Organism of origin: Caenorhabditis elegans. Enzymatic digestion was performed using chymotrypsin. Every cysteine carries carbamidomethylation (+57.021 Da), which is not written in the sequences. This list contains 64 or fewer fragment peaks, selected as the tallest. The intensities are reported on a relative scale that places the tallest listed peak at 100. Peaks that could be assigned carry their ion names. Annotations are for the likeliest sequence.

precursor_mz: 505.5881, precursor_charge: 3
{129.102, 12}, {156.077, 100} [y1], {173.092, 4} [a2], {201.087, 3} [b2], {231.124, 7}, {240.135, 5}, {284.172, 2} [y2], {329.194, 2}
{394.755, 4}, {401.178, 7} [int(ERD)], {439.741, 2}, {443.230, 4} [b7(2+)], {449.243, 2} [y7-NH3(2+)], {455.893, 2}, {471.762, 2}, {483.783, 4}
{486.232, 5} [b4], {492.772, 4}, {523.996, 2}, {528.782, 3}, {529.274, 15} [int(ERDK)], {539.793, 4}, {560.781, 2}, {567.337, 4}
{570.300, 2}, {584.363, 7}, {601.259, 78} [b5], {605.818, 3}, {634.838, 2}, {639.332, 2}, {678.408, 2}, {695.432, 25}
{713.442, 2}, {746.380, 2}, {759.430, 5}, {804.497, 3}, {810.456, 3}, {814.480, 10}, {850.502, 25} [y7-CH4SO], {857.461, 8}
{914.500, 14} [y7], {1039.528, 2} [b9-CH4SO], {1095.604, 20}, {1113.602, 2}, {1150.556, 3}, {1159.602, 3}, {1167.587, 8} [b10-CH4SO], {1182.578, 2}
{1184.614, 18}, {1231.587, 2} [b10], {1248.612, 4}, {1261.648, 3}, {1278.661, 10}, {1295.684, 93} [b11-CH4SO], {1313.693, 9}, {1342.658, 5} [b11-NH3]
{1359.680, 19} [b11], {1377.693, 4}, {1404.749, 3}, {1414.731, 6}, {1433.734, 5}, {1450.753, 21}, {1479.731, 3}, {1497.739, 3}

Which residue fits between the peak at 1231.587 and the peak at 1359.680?
Spacing 128.093 -> lysine (K), residue mass 128.095.

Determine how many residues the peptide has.
The peptide is 12 residues long.

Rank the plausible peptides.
{"AEERDKRM[Oxidation]AQKH": "98%"}

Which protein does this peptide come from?
Small ribosomal subunit protein eS4 (rps-4, Q9N3X2), residues 248 to 259.

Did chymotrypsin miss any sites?
No missed cleavages.

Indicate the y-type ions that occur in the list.
y1, y2 and y7.